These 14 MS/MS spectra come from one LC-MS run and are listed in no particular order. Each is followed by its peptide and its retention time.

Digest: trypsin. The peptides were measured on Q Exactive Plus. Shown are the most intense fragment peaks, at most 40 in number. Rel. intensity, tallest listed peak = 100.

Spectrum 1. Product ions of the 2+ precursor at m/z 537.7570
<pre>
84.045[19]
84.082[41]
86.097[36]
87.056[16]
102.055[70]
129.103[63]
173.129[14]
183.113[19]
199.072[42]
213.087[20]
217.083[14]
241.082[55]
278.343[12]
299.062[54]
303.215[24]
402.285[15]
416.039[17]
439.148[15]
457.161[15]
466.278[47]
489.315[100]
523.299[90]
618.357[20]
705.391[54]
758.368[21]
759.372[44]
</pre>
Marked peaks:
303.22  y2
402.29  y3
489.32  y4
618.36  y5
705.39  y6
241.08  b2
457.16  b4
129.10  y1-18
439.15  b4-18
84.05  a1
213.09  a2
84.08  Imm-K-17
102.06  Imm-E
Best match: (-17.03)-QEESESVRK, firm
tR = 23.7 min

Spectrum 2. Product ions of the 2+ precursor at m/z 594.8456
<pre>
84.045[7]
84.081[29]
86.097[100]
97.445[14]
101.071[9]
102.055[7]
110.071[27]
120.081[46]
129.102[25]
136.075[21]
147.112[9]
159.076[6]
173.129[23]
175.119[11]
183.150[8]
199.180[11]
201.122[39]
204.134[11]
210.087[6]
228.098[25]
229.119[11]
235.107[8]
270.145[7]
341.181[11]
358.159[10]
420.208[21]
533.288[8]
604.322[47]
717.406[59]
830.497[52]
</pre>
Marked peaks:
147.11  y1
204.13  y2
420.21  y4
533.29  y5
604.32  y6
717.41  y7
830.50  y8
159.08  b2
129.10  y1-18
228.10  b3-18
341.18  b4-18
173.13  SI-28 internal
201.12  SI internal
84.08  Imm-K-17
86.10  Imm-L/I
Best match: ASSIIIALTDGK, firm
tR = 115.1 min

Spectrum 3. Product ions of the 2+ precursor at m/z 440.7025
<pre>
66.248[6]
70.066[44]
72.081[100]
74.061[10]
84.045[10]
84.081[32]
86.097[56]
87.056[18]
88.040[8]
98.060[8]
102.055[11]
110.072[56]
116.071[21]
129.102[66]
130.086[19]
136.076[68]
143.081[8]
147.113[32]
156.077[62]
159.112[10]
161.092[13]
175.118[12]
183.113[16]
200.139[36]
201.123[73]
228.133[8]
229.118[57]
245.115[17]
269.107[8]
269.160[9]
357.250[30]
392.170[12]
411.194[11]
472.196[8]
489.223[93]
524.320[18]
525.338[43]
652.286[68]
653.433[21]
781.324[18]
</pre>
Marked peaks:
175.12  y1
392.17  y3
489.22  y4
245.12  y4^2
652.29  y5
781.32  y6
229.12  b2
472.20  y4-17
201.12  a2
70.07  Imm-P
72.08  Imm-V
84.05  Imm-E-18
102.06  Imm-E
136.08  Imm-Y
Best match: VEYPC(+57.02)GR, firm
Another precursor seems to contribute: NLKPAPIK (2+, m/z 440.78): y1 147.11, b2 228.13, y3 357.25, b5 524.32, y5 525.34, y6 653.43
tR = 33.5 min

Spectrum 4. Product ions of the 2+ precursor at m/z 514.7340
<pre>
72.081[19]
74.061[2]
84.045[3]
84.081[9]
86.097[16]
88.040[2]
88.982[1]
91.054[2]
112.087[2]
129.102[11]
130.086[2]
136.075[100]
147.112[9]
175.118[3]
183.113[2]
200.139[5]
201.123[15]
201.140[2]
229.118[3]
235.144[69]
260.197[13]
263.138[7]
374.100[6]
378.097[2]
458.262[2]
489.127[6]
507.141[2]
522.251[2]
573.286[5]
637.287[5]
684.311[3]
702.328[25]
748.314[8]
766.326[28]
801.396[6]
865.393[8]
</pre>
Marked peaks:
147.11  y1
260.20  y2
522.25  y4
637.29  y5
766.33  y6
865.39  y7
263.14  b2
129.10  y1-18
130.09  y1-17
458.26  y4-64
573.29  y5-64
702.33  y6-64
748.31  y6-18
801.40  y7-64
235.14  a2
201.12  VE-28 internal
229.12  VE internal
378.10  DM(+15.99)D internal
507.14  EDM(+15.99)D internal
72.08  Imm-V
84.05  Imm-E-18
84.08  Imm-K-17
86.10  Imm-L/I
88.04  Imm-D
136.08  Imm-Y
Best match: YVEDM(+15.99)DLK, firm
tR = 38.8 min

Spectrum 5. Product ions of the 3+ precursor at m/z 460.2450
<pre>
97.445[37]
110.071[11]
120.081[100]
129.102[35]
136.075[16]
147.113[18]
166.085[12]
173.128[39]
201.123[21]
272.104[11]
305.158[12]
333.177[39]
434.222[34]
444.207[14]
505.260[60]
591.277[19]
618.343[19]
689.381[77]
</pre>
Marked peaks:
147.11  y1
333.18  y3
434.22  y4
505.26  y5
618.34  y6
689.38  y7
201.12  b2
444.21  b4
591.28  b5
129.10  y1-18
173.13  a2
120.08  Imm-F
Best match: TVENFVALATGEK, firm
tR = 117.0 min

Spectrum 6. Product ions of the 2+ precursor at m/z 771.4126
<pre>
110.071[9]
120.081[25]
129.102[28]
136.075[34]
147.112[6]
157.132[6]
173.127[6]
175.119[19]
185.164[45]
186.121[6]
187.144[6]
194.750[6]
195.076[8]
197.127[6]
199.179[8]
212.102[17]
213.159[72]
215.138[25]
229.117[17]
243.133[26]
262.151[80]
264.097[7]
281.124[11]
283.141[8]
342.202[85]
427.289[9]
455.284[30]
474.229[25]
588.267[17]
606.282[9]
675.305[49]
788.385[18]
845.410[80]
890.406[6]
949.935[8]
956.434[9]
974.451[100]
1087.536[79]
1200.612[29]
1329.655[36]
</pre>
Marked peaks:
175.12  y1
262.15  y2
474.23  y4
588.27  y5
675.31  y6
788.39  y7
845.41  y8
974.45  y9
1087.54  y10
1200.61  y11
1329.66  y12
213.16  b2
342.20  b3
455.28  b4
956.43  y9-18
185.16  a2
427.29  a4
212.10  NP internal
215.14  EI-28 internal
229.12  VE internal
243.13  EI internal
Best match: IVEIIEGLSNPDSR, firm
tR = 111.4 min

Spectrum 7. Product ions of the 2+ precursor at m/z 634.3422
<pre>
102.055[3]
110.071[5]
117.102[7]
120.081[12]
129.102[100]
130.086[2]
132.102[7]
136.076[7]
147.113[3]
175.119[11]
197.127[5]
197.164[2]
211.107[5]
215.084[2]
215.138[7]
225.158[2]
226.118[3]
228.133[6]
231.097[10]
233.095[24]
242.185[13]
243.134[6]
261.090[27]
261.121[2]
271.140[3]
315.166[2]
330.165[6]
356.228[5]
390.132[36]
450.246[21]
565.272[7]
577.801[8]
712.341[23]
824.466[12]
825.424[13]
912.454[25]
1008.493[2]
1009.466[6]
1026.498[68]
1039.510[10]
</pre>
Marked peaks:
175.12  y1
450.25  y3
565.27  y4
712.34  y5
825.42  y6
912.45  y7
1026.50  y8
577.80  y9^2
242.19  b2
356.23  b3
1008.49  y8-18
1009.47  y8-17
225.16  b2-17
315.17  NSL internal
120.08  Imm-F
Best match: LKNSLFDFQR, firm
tR = 95.8 min

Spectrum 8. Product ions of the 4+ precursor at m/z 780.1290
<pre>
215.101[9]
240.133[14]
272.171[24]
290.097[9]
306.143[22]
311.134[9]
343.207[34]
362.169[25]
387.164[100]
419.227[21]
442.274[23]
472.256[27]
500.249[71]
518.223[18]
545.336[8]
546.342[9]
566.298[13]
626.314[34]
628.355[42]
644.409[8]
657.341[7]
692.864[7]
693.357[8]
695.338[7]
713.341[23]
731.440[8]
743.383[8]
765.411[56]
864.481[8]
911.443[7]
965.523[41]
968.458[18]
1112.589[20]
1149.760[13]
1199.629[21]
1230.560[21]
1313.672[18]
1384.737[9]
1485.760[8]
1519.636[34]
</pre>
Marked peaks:
272.17  y2
343.21  y3
442.27  y4
628.36  y5
765.41  y6
864.48  y7
965.52  y8
1112.59  y9
1199.63  y10
1313.67  y11
657.34  y11^2
692.86  y12^2
1485.76  y13
743.38  y13^2
240.13  b2
626.31  b6
713.34  b7
911.44  b9
968.46  b10
1230.56  b12
1519.64  b15
695.34  b7-18
290.10  DSS internal
306.14  TGF internal
518.22  PTGFD internal
Best match: (-17.03)-QKTGLDSPTGFDSSDITANSFTVHWVAPR, firm
tR = 140.2 min

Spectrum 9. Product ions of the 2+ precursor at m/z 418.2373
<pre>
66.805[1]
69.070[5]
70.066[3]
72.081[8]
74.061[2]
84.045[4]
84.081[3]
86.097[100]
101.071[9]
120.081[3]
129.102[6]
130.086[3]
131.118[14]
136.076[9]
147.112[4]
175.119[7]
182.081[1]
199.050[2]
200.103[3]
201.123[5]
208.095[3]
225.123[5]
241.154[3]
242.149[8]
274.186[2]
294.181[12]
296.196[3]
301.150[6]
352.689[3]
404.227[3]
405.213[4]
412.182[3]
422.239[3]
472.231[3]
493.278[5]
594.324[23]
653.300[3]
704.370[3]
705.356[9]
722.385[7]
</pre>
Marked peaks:
147.11  y1
294.18  y2
422.24  y3
493.28  y4
594.32  y5
722.39  y6
242.15  b2
129.10  y1-18
130.09  y1-17
404.23  y3-18
405.21  y3-17
704.37  y6-18
705.36  y6-17
352.69  y6-18^2
225.12  b2-17
200.10  AQ internal
301.15  QTA internal
74.06  Imm-T
84.05  Imm-Q-17
84.08  Imm-K-17
86.10  Imm-L/I
101.07  Imm-Q
120.08  Imm-F
Best match: IQTAQFK, firm
tR = 40.0 min

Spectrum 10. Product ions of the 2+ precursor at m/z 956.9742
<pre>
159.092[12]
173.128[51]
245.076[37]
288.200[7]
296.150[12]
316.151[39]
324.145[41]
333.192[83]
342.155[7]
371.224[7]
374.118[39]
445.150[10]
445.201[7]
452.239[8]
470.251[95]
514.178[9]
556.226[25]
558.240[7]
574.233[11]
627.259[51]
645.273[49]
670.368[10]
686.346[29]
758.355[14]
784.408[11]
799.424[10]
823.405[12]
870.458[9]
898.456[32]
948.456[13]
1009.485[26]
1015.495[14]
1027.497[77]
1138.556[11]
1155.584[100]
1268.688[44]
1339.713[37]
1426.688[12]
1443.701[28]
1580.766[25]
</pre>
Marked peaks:
333.19  y2
470.25  y3
670.37  y5
784.41  y6
898.46  y7
1027.50  y8
1155.58  y9
1268.69  y10
1339.71  y11
316.15  b3
574.23  b5
645.27  b6
758.36  b7
1015.50  b9
1443.70  b13
1580.77  b14
452.24  y3-18
1009.49  y8-18
1138.56  y9-17
556.23  b5-18
627.26  b6-18
1426.69  b13-17
173.13  a2
948.46  precursor-17^2
245.08  DE internal
296.15  HW-28 internal
324.15  HW internal
374.12  DEE internal
159.09  Imm-W
Best match: SLDEEAIKENNSIHWK, firm
tR = 78.0 min

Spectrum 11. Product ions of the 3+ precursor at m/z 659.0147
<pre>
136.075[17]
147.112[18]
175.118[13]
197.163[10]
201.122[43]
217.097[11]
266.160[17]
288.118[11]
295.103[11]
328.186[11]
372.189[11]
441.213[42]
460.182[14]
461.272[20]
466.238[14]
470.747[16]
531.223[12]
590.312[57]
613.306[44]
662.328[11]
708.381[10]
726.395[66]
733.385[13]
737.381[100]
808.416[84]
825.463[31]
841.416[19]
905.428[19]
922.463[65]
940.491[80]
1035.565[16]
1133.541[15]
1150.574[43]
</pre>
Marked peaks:
147.11  y1
461.27  y4
590.31  y5
737.38  y6
808.42  y7
922.46  y8
1150.57  y10
266.16  b2
466.24  b4
613.31  b5
726.40  b6
825.46  b7
940.49  b8
470.75  b8^2
905.43  y8-17
1133.54  y10-17
708.38  b6-18
201.12  SI internal
328.19  LVD internal
Best match: KHEAFLVDLNAFENSIK, firm
tR = 139.4 min

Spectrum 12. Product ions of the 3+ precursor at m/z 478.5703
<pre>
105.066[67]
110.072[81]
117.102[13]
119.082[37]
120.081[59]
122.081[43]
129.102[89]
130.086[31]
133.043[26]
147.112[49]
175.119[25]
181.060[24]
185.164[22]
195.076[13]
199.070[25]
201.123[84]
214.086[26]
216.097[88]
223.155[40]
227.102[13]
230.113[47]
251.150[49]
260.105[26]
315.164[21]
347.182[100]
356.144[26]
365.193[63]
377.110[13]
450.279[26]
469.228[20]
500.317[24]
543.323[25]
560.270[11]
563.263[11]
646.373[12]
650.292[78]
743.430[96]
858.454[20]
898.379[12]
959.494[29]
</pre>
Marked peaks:
147.11  y1
646.37  y5
743.43  y6
858.45  y7
959.49  y8
560.27  y9^2
216.10  b2
315.16  b3
129.10  y1-18
130.09  y1-17
199.07  b2-17
356.14  PEE internal
377.11  C(+57.02)TD internal
469.23  PEEI internal
133.04  Imm-C(cam)
Best match: SQVC(+57.02)TDPEEIKK, firm
tR = 39.6 min

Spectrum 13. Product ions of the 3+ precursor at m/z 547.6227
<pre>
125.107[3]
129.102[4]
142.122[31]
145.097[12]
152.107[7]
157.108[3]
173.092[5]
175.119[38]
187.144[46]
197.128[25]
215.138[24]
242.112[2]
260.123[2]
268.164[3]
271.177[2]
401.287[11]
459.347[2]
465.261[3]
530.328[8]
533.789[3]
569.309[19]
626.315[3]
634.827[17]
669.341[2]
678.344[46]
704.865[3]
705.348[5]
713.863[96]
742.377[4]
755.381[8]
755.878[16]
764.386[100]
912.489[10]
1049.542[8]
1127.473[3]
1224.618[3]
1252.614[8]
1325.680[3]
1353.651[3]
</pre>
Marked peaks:
175.12  y1
401.29  y3
530.33  y4
465.26  y7^2
533.79  y8^2
569.31  y9^2
634.83  y10^2
678.34  y11^2
713.86  y12^2
764.39  y13^2
215.14  b2
1353.65  b12
157.11  y1-18
271.18  y2-17
912.49  y7-17
1049.54  y8-17
626.32  y10-17^2
669.34  y11-18^2
705.35  y12-17^2
755.38  y13-18^2
755.88  y13-17^2
197.13  b2-18
268.16  b3-18
187.14  a2
145.10  TA-28 internal
173.09  TA internal
242.11  TAS-18 internal
260.12  TAS internal
Best match: ITASMAHNREELLR, firm
tR = 57.0 min

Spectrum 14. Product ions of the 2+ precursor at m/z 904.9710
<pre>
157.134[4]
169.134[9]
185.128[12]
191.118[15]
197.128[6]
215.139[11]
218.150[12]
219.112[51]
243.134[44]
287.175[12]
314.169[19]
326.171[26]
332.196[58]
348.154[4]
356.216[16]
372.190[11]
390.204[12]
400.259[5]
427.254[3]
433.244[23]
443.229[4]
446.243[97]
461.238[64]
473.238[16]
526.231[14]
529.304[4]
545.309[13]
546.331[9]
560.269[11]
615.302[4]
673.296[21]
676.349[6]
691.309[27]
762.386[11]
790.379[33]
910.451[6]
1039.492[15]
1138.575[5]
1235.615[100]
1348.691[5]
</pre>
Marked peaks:
218.15  y2
446.24  y4
545.31  y5
676.35  y6
910.45  y8
1039.49  y9
1235.62  y11
1348.69  y12
219.11  b2
332.20  b3
461.24  b4
443.23  b4-18
191.12  a2
433.24  a4
157.13  AL-28 internal
169.13  PV-28 internal
185.13  AL internal
197.13  PV internal
215.14  LE-28 internal
243.13  LE internal
314.17  ALE internal
326.17  PVE internal
356.22  LEI internal
427.25  ALEI internal
473.24  PVEF internal
560.27  PVEFS internal
691.31  PVEFSM internal
Best match: FALEIPVEFSMVPMAK, firm
tR = 161.5 min